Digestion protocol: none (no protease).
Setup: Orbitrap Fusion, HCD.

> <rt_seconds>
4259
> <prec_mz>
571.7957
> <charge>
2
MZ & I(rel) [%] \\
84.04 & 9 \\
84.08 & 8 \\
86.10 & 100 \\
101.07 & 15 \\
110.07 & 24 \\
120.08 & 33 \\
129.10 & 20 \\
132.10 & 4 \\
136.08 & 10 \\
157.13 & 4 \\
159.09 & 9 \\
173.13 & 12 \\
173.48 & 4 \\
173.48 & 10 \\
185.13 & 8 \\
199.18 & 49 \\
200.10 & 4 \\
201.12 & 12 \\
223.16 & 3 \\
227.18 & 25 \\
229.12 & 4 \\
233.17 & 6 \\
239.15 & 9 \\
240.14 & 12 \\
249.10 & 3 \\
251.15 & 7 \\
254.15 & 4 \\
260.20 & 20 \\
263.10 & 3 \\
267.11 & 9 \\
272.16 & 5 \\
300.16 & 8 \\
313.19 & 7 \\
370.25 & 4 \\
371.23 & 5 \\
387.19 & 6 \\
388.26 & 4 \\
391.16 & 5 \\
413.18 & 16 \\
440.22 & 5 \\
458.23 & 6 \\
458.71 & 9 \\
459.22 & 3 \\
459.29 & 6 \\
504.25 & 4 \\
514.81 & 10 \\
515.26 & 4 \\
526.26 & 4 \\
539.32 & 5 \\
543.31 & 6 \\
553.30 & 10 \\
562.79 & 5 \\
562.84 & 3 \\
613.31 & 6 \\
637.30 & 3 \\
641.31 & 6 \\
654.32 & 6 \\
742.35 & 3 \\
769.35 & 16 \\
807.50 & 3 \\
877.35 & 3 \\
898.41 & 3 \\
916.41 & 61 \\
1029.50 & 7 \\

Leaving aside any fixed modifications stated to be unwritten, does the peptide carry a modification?
Negative.

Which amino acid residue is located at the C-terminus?
A, that is, alanine.

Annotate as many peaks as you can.
413.18,y4
526.26,y5
654.32,y6
769.35,y7
916.41,y8
458.71,y8²⁺
1029.50,y9
515.26,y9²⁺
227.18,b2
637.30,y6-NH3
898.41,y8-H2O
199.18,a2
562.79,p-H2O²⁺
223.16,LH-CO internal
249.10,HE-H2O internal
251.15,LH internal
263.10,FD internal
267.11,HE internal
391.16,FDQ internal
504.25,LFDQ internal
84.04,E-H2O immonium
86.10,L/I immonium
101.07,Q immonium
110.07,H immonium
120.08,F immonium

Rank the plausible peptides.
LLFDQLHEGA 0.99

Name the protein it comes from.
Protein-L-isoaspartate(D-aspartate) O-methyltransferase (PCMT1, P22061), residues 71 to 80.

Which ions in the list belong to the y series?
y4, y5, y6, y7, y8 and y9.